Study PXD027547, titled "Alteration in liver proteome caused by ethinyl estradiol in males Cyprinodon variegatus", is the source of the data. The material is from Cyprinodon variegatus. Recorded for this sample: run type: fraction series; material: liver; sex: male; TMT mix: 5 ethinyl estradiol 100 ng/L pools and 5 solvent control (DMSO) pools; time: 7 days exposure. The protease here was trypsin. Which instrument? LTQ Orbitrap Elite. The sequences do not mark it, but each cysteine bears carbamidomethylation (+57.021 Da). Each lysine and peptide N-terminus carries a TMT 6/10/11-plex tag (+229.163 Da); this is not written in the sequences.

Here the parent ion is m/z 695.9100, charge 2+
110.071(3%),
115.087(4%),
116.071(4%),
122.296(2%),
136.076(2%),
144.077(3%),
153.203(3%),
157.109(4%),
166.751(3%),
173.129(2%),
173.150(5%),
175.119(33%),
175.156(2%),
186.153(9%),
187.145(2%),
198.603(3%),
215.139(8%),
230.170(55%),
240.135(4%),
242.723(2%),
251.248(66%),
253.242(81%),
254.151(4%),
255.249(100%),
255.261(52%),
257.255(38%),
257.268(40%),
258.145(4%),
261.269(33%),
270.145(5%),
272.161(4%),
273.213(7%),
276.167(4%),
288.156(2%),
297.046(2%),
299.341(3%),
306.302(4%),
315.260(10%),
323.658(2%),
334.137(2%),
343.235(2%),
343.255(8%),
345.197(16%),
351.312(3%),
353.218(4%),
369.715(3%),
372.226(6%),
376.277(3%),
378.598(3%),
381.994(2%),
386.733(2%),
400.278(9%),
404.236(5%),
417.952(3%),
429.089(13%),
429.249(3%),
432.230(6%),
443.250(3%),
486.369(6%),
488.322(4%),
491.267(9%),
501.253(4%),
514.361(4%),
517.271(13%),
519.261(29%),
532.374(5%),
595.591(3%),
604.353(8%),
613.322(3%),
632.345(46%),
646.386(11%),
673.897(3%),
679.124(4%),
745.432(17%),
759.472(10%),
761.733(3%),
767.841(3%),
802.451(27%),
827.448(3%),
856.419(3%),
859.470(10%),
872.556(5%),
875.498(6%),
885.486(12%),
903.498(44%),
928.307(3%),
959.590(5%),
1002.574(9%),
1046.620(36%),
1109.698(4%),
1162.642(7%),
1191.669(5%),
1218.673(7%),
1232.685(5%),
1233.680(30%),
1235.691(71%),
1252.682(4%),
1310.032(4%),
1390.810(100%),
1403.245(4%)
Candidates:
- DSSILGTVLTR | 0.99
Chemical formula: C57[13C]4H108N15[15N]O20; Explained intensity: 41%; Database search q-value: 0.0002; From protein: Mesoderm specific transcript (A0A3Q2CPY6); Observed mass: 1389.805 Da; Residues the ladder does not order: none
Labelled peaks:
parent: 1390.810
cleaved tag: 230.170
b4: 632.345
b7: 903.498
y10: 1046.620
y1: 175.119
b3: 519.261
b6: 802.451
b5: 745.432
b1: 345.197
b7-H2O: 885.486
y6: 646.386
y7: 759.472
a3: 491.267
b8: 1002.574
a4: 604.353
y3-NH3: 372.226
b2: 432.230
a7: 875.498
y8: 872.556
a2: 404.236
int. SSI-H2O: 270.145
y9: 959.590
int. GTV: 258.145
y4: 488.322
int. GTV-H2O: 240.135
int. LGT: 272.161
y2: 276.167
int. LGT-H2O: 254.151
b3-H2O: 501.253
y1-H2O: 157.109
int. SSI: 288.156